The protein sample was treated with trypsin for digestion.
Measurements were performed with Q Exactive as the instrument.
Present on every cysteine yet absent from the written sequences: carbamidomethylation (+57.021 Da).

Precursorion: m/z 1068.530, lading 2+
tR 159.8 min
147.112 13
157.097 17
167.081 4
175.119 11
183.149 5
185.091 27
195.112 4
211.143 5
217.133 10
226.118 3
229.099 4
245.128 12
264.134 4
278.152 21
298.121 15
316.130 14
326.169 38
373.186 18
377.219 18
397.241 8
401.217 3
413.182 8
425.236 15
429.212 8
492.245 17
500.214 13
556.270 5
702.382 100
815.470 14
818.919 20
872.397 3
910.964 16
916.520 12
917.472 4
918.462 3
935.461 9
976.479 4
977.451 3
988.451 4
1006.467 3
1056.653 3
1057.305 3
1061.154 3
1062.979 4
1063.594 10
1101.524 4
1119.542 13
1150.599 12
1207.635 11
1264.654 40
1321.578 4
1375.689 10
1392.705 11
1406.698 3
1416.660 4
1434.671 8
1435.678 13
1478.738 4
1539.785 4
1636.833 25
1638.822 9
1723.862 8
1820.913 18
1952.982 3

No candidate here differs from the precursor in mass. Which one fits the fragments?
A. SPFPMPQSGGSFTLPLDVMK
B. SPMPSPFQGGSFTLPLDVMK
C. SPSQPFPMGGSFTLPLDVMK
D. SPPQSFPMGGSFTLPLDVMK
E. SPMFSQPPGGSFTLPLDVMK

Result: B, SPMPSPFQGGSFTLPLDVMK. Matched b and y ions stand at 17 for A, 25 for B, 16 for C, 16 for D and 19 for E.

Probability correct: 99%
Interpreted peaks:
y1: 147.112
a2: 157.097
b2-H2O: 167.081
int(LP-CO): 183.149
b2: 185.091
int(LP): 211.143
int(PF-CO): 217.133
int(PM): 229.099
int(PF): 245.128
y2: 278.152
b3-H2O: 298.121
b3: 316.130
int(PLD): 326.169
int(PFQ): 373.186
y3: 377.219
b4: 413.182
int(PLDV): 425.236
int(PSPF): 429.212
y4: 492.245
b5: 500.214
y6: 702.382
y7: 815.470
y15++: 818.919
b8: 872.397
y17++: 910.964
y8: 916.520
y18++: 976.479
y10: 1150.599
y11: 1207.635
y12: 1264.654
b13: 1321.578
y13-NH3: 1375.689
y13: 1392.705
b14-H2O: 1416.660
b14: 1434.671
b14 isotope: 1435.678
y14: 1539.785
y15: 1636.833
y16: 1723.862
y17: 1820.913